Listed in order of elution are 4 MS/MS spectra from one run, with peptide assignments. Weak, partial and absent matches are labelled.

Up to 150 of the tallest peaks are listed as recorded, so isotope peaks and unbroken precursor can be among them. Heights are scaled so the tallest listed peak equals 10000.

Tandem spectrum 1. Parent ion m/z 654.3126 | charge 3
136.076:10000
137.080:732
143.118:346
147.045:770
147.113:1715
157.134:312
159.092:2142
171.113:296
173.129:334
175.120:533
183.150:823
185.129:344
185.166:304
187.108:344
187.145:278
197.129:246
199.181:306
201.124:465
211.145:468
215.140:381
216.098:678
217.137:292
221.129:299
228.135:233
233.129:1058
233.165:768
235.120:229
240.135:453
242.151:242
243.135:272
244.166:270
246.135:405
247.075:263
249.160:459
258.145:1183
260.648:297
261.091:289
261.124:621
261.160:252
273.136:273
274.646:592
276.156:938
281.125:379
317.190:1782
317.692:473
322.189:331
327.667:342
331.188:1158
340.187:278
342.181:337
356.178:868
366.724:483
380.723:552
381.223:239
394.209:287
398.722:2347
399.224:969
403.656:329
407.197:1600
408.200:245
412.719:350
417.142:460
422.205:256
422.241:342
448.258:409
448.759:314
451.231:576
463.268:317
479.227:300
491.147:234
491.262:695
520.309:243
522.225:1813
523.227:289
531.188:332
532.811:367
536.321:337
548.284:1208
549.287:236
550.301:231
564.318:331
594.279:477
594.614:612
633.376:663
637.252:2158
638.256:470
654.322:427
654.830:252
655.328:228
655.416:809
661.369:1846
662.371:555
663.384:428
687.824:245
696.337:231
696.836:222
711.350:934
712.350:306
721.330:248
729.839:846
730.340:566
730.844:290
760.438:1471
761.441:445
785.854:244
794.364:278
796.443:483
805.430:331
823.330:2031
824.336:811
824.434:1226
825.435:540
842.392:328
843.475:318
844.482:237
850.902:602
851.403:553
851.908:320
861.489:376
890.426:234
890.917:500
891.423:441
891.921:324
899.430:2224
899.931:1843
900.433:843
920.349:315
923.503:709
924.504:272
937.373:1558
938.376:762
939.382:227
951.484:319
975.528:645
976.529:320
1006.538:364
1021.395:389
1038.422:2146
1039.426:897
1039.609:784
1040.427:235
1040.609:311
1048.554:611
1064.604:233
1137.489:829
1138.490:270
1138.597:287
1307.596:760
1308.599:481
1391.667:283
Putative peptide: unassigned

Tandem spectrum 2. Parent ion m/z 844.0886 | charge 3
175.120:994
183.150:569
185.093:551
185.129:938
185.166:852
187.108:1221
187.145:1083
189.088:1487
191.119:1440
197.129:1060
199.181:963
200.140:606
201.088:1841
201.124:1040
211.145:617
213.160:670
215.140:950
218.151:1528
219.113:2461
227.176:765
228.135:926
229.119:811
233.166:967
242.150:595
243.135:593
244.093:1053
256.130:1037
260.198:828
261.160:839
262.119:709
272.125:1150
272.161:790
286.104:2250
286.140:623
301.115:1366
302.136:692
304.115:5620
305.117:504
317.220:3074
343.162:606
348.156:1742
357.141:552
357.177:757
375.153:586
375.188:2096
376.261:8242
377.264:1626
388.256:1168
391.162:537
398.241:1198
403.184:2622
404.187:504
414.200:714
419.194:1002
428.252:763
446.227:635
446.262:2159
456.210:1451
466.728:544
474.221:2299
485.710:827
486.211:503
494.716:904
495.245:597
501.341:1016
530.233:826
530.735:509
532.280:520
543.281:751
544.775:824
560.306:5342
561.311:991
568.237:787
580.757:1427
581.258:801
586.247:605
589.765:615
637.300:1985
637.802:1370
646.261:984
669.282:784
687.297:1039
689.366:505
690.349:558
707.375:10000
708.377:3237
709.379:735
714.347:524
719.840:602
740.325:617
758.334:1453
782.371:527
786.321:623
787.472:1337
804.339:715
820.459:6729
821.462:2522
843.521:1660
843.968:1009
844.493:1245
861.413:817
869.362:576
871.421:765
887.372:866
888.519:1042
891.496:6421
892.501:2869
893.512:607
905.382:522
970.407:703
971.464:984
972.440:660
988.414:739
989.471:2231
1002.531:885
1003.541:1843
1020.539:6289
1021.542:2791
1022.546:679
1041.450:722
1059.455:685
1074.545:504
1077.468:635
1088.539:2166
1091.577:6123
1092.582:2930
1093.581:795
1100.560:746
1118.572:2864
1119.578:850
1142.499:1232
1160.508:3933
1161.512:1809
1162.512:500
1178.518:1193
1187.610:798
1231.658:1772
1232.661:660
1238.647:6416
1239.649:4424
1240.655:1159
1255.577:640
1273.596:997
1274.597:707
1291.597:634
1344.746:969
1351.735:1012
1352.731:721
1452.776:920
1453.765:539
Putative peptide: TSDVAGDGTTTATIFAEAIFNEGLK selected as M+1 (prob. 99%)
Monoisotopic mass: 2528.2282 Da | Share of listed intensity explained: 65% | Backbone bonds with an ion: 18 of 24 | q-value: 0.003
What each peak is:
185.13 internal AI
187.15 internal TI-CO
189.09 b2
191.12 internal FA-CO
197.13 internal TI-H2O
201.09 internal AE
215.14 internal TI
219.11 internal FA
228.14 internal VAG
233.17 internal IF-CO
244.09 internal NE
260.20 y2
261.16 internal IF
262.12 internal FN
272.13 internal AEA
286.10 b3-H2O
286.14 internal DVA
301.12 internal NEG
302.14 internal SDV
304.12 b3
305.12 b3 13C
317.22 y3
343.16 internal DVAG
348.16 internal FAE
375.15 internal DGTT
375.19 a4
391.16 internal FNE
403.18 b4
404.19 b4 13C
414.20 internal NEGL
419.19 internal FAEA
428.25 y4-H2O
446.23 a5
446.26 y4
456.21 b5-H2O
474.22 b5
543.28 y5-NH3
560.31 y5
561.31 y5 13C
689.37 y6-H2O
690.35 y6-NH3
707.38 y6
708.38 y6 13C
709.38 y6 13C2
804.34 b9
820.46 y7
821.46 y7 13C
887.37 b10-H2O
891.50 y8
892.50 y8 13C
893.51 y8 13C2
905.38 b10
1002.53 y9-H2O
1003.54 y9-H2O 13C
1020.54 y9
1021.54 y9 13C
1022.55 y9 13C2
1059.46 b12-H2O
1074.55 y10-NH3
1077.47 b12
1091.58 y10
1092.58 y10 13C
1093.58 y10 13C2
1160.51 b13-H2O
1161.51 b13-H2O 13C
1162.51 b13-H2O 13C2
1178.52 b13
1238.65 y11
1239.65 y11 13C
1240.66 y11 13C2
1273.60 b14-H2O
1274.60 b14-H2O 13C
1291.60 b14
1351.74 y12
1352.73 y12 13C
1452.78 y13

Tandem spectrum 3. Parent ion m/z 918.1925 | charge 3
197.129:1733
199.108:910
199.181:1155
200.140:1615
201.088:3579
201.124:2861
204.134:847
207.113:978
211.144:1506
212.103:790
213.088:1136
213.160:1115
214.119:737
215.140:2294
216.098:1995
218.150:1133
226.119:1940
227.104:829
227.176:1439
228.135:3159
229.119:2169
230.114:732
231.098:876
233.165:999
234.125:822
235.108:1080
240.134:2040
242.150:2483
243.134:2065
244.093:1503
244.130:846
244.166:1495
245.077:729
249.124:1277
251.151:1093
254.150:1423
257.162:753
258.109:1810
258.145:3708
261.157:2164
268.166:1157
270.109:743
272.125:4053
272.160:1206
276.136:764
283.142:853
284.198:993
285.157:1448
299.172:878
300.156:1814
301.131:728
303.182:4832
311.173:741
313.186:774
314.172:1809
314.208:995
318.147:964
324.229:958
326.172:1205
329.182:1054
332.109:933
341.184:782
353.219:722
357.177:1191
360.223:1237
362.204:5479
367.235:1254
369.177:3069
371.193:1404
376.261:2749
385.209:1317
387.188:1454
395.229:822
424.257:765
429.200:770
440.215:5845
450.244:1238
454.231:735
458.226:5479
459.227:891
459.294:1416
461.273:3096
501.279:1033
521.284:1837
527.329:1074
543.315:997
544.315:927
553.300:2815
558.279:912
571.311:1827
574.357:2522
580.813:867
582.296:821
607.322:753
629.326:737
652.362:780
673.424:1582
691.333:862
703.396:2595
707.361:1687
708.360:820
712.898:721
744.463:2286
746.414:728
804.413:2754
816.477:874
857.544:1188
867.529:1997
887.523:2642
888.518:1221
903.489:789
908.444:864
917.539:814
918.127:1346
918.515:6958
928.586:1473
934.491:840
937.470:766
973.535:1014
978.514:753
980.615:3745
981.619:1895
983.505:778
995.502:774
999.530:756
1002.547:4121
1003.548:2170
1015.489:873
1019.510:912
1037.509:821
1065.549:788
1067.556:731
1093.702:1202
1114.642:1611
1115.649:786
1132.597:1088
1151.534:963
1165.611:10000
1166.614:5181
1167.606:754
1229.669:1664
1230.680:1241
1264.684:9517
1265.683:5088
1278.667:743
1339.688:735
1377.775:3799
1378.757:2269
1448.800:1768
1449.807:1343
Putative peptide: IASGGKPLLIISEDIEGEALATLVVNK selected as M+2 (prob. 90%)
Monoisotopic mass: 2749.5477 Da | Share of listed intensity explained: 10% | Backbone bonds with an ion: 10 of 26 | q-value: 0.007
What each peak is:
244.13 y2-NH3
244.17 a3
254.15 b3-H2O
261.16 y2
272.16 b3
311.17 b4-H2O
329.18 b4
360.22 y3
459.29 y4
673.42 y6
744.46 y7
857.54 y8
903.49 b18-NH3^2
928.59 y9
1114.64 y11
1115.65 y11 13C
1377.78 b14-NH3

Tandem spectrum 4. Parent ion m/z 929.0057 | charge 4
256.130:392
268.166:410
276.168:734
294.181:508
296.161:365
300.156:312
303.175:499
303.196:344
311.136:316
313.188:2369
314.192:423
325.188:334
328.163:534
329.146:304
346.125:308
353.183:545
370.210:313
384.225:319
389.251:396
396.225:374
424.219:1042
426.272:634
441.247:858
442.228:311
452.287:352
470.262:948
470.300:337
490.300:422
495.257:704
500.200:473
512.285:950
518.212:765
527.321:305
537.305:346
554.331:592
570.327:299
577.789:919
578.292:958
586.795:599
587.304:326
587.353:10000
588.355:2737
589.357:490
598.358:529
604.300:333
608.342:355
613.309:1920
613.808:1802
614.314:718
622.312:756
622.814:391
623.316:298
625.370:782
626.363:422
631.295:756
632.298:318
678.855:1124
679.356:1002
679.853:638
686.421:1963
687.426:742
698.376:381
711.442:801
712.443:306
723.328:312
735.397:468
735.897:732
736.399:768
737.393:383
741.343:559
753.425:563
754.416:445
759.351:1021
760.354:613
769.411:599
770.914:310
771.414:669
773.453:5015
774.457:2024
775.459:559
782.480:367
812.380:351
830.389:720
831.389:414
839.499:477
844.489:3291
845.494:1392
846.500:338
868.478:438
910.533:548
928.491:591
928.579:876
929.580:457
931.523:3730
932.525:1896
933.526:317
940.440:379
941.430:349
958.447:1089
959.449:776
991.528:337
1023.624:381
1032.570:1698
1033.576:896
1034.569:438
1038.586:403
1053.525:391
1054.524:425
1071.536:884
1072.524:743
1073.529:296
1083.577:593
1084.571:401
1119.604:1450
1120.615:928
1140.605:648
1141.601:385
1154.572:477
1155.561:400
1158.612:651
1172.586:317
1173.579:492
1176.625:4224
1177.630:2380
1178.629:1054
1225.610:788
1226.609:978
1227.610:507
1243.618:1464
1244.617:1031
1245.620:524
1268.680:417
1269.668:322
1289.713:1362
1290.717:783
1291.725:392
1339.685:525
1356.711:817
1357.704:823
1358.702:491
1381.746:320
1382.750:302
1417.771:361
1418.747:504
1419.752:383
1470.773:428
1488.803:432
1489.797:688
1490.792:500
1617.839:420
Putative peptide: AKIELSTTLTTDINLPFLTADASGPKHFTHTLTR selected as M+2 (prob. 25%)
What each peak is:
276.17 y2
313.19 b6-NH3^2
389.25 y3
490.30 y4
625.37 b6-NH3
844.49 b8
845.49 b8 13C
846.50 b8 13C2
991.53 y18-H2O^2
1140.61 y9
1141.60 y9 13C
1381.75 y12
1382.75 y12 13C
1418.75 b27^2

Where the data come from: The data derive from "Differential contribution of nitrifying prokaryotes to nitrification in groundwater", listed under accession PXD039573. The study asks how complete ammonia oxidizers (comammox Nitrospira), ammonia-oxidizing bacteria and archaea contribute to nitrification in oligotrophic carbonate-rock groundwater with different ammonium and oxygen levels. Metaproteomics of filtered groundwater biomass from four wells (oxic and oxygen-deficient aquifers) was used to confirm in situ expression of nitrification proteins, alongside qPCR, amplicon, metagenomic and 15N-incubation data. Cleaved with trypsin. Recorded with HCD fragmentation (instrument: Q Exactive HF).